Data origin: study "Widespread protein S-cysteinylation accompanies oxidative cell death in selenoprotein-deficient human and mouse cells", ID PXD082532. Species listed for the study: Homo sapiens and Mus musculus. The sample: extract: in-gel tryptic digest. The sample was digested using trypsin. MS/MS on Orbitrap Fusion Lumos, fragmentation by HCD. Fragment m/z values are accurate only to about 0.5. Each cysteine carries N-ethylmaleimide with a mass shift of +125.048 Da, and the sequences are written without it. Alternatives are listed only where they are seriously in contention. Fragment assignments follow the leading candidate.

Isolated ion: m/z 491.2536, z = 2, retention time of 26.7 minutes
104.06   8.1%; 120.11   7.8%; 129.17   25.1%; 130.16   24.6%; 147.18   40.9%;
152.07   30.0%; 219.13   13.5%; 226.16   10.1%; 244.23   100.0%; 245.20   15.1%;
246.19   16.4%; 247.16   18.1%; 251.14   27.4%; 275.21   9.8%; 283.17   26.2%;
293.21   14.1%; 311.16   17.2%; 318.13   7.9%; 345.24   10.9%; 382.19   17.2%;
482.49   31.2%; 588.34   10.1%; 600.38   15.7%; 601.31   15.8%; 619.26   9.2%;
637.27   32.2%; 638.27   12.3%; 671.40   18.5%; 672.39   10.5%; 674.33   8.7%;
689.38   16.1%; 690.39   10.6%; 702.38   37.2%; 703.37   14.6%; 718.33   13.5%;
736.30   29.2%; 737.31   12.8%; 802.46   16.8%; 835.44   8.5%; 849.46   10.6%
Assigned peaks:
147.18,y1
246.19,y2
345.24,y3
689.38,y6
802.46,y7
293.21,b2
637.27,b5
736.30,b6
835.44,b7
129.17,y1-H2O
671.40,y6-H2O
275.21,b2-H2O
619.26,b5-H2O
718.33,b6-H2O
152.07,a1
482.49,prec-H2O++
638.27,b5 isotope
737.31,b6 isotope
Match: (+42.01)-HLNDDVVK (moderate)